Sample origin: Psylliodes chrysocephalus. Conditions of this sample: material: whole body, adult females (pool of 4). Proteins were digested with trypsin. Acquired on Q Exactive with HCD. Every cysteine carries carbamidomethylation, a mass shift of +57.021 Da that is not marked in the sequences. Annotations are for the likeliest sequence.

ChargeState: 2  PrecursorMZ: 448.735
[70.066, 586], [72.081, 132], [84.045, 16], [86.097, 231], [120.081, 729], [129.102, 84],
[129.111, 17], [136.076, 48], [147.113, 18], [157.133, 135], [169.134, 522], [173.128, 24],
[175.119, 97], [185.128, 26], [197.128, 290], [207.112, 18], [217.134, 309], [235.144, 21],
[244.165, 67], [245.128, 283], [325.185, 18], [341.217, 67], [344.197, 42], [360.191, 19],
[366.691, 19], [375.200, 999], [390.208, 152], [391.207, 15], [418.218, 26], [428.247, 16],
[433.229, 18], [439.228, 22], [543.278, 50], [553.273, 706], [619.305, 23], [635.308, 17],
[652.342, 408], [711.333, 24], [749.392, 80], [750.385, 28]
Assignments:
175.119	y1
390.208	y3
553.273	y4
652.342	y5
749.392	y6
375.200	y6(2+)
245.128	b2
344.197	b3
635.308	y5-17
366.691	y6-17(2+)
217.134	a2
169.134	internal PV-28
197.128	internal PV
360.191	internal PVY
70.066	immonium P
72.081	immonium V
120.081	immonium F
136.076	immonium Y
Candidate peptides:
1. FPVYTNR 0.99
Molecular formula: C42H61N11O11; Share of listed intensity explained: 85%; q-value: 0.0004; Source protein: Myosin heavy chain, muscle (PSYICH_LOCUS1747, A0A9P0CBR1); Taxon: Psylliodes chrysocephalus; Neutral mass: 895.455 Da; Order not fixed by the main ion series: T5-N6